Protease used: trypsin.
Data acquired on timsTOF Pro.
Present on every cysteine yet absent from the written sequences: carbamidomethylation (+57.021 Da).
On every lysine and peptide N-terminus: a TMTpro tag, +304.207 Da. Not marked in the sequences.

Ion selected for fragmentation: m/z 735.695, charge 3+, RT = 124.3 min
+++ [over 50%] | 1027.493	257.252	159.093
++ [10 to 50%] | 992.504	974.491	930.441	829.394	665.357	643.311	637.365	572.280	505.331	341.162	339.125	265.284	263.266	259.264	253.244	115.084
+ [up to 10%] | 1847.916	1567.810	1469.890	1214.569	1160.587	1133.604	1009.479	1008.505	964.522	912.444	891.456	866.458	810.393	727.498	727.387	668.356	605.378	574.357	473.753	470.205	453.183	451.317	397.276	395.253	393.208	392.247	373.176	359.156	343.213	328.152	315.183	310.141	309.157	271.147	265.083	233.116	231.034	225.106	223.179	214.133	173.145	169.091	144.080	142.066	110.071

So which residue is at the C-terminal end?
That is aspartate (D).

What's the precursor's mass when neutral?
Neutral mass = 3 × (m/z − 1.00728) = 2204.063 Da.

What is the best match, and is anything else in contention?
SLCPETWPTWAGRPQD
Conf.: 99%
Also possible: none close

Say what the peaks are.
159.093: immonium W
310.141: PET-H2O internal
328.152: PET internal
359.156: y3+
392.247: b1+
505.331: b2+
572.280: y5+
637.365: a3+
643.311: y6+
665.357: b3+
829.394: y7+
891.456: b5+
930.441: y8+
974.491: b6-H2O+
992.504: b6+
1009.479: y9-H2O+
1027.493: y9+

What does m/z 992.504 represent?
m/z 992.504 = b6+; the first 6 residues (SLCPET), charge 1+.

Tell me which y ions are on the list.
y3, y5, y6, y7, y8 and y9.